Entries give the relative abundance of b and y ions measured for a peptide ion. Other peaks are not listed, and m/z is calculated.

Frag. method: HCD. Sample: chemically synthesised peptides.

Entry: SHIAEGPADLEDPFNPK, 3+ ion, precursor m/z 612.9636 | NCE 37
147.113 10 y1
225.098 68 b2
244.166 58 y2
298.145 2 b6^2
301.668 15 y5^2
338.182 61 b3
346.672 13 b7^2
358.208 27 y3
382.190 3 b8^2
409.219 27 b4
439.704 3 b9^2
480.245 1 y8^2
505.277 12 y4
538.262 32 b5
595.283 76 b6
602.330 100 y5
692.336 2 b7
717.357 25 y6
763.373 9 b8
846.399 18 y7
878.400 38 b9
959.483 4 y8
991.484 3 b10
1074.510 3 y9
1235.554 1 b12

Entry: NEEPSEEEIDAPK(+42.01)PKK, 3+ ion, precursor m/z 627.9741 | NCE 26
244.093 22 b2
320.213 1 y5^2
355.732 3 y6^2
372.261 5 y3
373.135 13 b3
413.245 1 y7^2
469.787 1 y8^2
534.308 1 y9^2
598.830 2 y10^2
639.419 6 y5
663.351 2 y11^2
706.867 6 y12^2
710.456 7 y6
755.393 100 y13^2
819.915 27 y14^2
825.483 8 y7
884.436 3 y15^2
938.567 3 y8
944.348 1 b8
1067.609 2 y9
1196.652 2 y10

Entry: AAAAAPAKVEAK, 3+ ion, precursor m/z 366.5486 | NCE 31
143.081 75 b2
147.113 9 y1
214.119 32 b3
218.150 22 y2
285.156 4 b4
347.193 5 y3
371.727 100 y7^2
407.245 27 y8^2
442.764 8 y9^2
446.261 11 y4
478.282 12 y10^2
513.801 2 y11^2
574.356 11 y5
645.393 16 y6
742.446 54 y7
813.483 10 y8
884.520 4 y9